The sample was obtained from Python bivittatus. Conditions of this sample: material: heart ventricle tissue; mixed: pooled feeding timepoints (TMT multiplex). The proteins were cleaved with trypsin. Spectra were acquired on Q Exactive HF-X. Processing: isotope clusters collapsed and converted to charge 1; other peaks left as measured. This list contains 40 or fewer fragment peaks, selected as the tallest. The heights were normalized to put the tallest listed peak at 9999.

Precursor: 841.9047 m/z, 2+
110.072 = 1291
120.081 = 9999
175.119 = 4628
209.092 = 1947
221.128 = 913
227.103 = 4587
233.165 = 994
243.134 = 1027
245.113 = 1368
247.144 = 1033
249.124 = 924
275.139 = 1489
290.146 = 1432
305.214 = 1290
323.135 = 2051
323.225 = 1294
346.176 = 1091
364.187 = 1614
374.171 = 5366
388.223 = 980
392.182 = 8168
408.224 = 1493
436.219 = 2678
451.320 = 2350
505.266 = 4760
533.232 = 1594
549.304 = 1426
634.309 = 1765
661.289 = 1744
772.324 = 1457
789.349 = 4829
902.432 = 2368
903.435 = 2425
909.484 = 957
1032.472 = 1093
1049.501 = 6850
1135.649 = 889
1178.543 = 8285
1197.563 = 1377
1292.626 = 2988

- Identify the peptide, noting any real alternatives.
  [+42.0106]-TTFLEFIQQNEDR (prob. 0.99)

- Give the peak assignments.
  immonium F 120.08; y1 175.12; internal-TF-CO 221.13; b2-H2O 227.10; internal-LE 243.13; b2 245.11; internal-TF 249.12; y2 290.15; a3 364.19; b3-H2O 374.17; b3 392.18; b4 505.27; y4 533.23; b5 634.31; y5 661.29; y6-NH3 772.32; y6 789.35; y7 902.43; y7 iso1 903.44; y8-NH3 1032.47; y8 1049.50; y9 1178.54

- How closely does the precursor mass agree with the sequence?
  Taking 841.9047 as the calculated m/z, the error equals 0.0 ppm.

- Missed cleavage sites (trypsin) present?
  None.

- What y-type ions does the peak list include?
  y1, y2, y4, y5, y6, y7, y8 and y9.